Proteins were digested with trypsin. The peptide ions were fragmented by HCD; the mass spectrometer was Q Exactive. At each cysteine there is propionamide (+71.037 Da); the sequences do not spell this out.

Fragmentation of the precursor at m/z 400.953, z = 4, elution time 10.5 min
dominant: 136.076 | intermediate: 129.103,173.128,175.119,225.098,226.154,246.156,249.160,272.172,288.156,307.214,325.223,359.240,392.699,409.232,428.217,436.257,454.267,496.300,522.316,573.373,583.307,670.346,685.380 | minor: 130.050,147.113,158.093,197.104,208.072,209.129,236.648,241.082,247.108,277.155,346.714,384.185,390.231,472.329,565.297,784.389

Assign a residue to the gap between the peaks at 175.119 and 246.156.
The peaks are 71.037 apart, matching alanine (A) with residue mass 71.037.

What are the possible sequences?
KPVEEYANCHLAR, 0.99

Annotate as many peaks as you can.
immonium Y 136.076, y1-NH3 158.093, y1 175.119, b2-NH3 209.129, b2 226.154, y2 246.156, b3-H2O 307.214, b3 325.223, y3 359.240, y6-NH3 2+ 384.185, y6 2+ 392.699, y7 2+ 428.217, b4-H2O 436.257, b4 454.267, y4 496.300, b5-H2O 565.297, b5 583.307, y5 670.346, y6 784.389